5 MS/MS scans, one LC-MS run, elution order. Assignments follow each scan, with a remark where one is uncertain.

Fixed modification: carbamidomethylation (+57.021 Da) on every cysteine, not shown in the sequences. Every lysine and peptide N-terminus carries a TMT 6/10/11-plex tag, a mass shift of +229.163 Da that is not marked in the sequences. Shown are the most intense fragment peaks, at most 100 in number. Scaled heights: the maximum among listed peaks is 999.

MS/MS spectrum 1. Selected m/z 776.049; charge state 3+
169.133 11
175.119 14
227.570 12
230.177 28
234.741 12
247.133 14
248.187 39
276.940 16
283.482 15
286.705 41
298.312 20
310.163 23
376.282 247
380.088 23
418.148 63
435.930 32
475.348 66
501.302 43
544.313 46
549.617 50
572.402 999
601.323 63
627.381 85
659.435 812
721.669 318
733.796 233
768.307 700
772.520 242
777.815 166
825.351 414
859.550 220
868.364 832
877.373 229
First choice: RDY(ph)TGCSTSESLSPVK isolated at M+1 (75%) / RDYTGCST(ph)SESLSPVK isolated at M+1 (5%) / anything else (20%)
The peaks do not settle the modification site.
Labelled peaks (top candidate):
ion	m/z
y1	376.28
y2	475.35
y3	572.40
y3^2+	286.71
y4	659.44
y5	772.52
y6	859.55
b2	501.30
b10^2+	733.80
b13^2+	877.37
b11-H2O^2+	768.31
b12-NH3^2+	825.35
b13-H2O^2+	868.36

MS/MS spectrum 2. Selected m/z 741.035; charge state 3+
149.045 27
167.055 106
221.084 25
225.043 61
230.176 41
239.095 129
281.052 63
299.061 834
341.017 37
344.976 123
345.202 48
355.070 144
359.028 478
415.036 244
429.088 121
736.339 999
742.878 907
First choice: DFEDPY(ph)NGPGSSLRK isolated at M+1 (25%) / anything else (75%)
Labelled peaks:
ion	m/z
y11^2+	742.88
b1	345.20
b4	736.34

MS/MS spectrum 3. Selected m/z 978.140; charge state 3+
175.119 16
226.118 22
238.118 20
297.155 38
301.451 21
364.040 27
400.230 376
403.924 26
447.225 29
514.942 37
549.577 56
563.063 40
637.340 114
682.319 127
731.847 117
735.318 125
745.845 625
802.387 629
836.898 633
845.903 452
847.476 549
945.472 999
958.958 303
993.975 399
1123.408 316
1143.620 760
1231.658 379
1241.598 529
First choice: KDCEY(ph)QQISPGAAPLPAS(ph)PGAR isolated at M+1 (90%)
Theoretical neutral mass: 2930.3805 Da | From protein: Palmitoyltransferase ZDHHC18 (ZDHHC18, Q9NUE0) | Order not shown by the fragments: K1-Q7, P10-A13, P14-L15, P16-S18, P19-A21
Labelled peaks:
ion	m/z
y1	175.12
y4	400.23
y7	735.32
y9	945.47
y13	1241.60
b7^2+	745.85
b8^2+	802.39
b9^2+	845.90
b13^2+	993.98
y7-H3PO4	637.34
y9-H3PO4	847.48
y13-H3PO4	1143.62
b9-H2O^2+	836.90
internal-PGA	226.12
internal-PGAA	297.16

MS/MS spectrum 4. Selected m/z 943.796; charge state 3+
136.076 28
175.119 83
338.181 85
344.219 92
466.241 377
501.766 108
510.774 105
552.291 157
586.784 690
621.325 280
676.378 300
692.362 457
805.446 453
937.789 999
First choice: NNYALNTTATYAEPY(ph)RPIQYR isolated at M+1 (75%) / NNYALNTTATY(ph)AEPYRPIQYR isolated at M+1 (5%) / anything else (20%)
The peaks do not settle the modification site.
Labelled peaks (top candidate):
ion	m/z
y1	175.12
y2	338.18
y3	466.24
y5	676.38
y8^2+	586.78
b1	344.22
b3	621.33
b4	692.36
b5	805.45
precursor-NH3^3+	937.79
imm. Y	136.08

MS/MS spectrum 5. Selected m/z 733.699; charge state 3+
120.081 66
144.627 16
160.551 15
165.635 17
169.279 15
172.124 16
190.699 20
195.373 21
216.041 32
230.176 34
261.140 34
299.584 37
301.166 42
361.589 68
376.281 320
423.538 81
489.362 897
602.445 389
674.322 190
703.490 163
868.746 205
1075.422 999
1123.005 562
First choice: EEADY(ph)SAFGTDTLIK isolated at M+1 (85%) / anything else (15%)
Theoretical neutral mass: 2197.0597 Da | From protein: Partitioning defective 6 homolog beta (PARD6B, Q9BYG5) | Order not shown by the fragments: E1-D4, Y5-A7, F8-D11
Labelled peaks:
ion	m/z
y1	376.28
y2	489.36
y3	602.45
y4	703.49
b4	674.32
b7	1075.42
imm. F	120.08
imm. Y(ph)	216.04

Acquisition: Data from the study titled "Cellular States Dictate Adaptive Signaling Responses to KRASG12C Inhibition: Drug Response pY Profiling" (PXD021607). The sample was sourced from Homo sapiens. The study asks how KRAS G12C mutant lung cancer cell lines adapt their signaling after short-term treatment with the covalent KRAS G12C inhibitor ARS-1620. Phosphotyrosine peptides from untreated and treated cell lines were enriched, TMT-multiplexed and profiled to compare signaling between epithelial and mesenchymal subtypes. Cells lysed in denaturing buffer, reduced/alkylated, trypsin digested, desalted; anti-phosphotyrosine (pY-1000) immunoprecipitation, TMT labelling, IMAC enrichment; nanoLC-MS/MS on Q Exactive HF-X with TMT quantification. Recorded for this sample: material: KRAS G12C lung cancer cell lines; genotype: KRAS G12C; extract: phosphotyrosine peptide enrichment (anti-pY-1000 and IMAC). Peptides were produced with trypsin as the protease.